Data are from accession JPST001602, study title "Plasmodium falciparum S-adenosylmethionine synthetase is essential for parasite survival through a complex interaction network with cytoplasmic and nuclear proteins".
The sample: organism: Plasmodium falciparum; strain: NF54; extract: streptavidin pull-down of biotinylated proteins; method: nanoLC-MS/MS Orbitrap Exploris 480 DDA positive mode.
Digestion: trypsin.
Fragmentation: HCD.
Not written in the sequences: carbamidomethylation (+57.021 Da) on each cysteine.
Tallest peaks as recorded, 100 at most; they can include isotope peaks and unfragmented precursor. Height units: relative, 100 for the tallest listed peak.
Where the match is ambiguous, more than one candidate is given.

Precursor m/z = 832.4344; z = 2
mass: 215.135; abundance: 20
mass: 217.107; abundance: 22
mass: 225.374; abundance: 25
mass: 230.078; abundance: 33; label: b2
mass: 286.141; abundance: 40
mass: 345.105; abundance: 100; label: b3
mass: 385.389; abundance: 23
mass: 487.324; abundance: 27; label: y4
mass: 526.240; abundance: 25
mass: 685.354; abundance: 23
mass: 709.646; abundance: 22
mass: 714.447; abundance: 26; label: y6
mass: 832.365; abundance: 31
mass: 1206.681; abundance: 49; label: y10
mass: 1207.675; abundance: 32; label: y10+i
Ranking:
1. DNDIYDTIVQLLNK (prob. 90%)
Modified residues: none | Chemical formula: C73H118N18O26 | Theoretical neutral mass: 1662.8465 Da | Precursor error: +4.7 ppm | Explained intensity: 54% | Bonds covered: 5 of 13 | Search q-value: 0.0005 | Precursor neutral mass: 1662.854 Da | Residues whose order the peaks leave open: D1-N2, Y5-I8, V9-Q10, L11-K14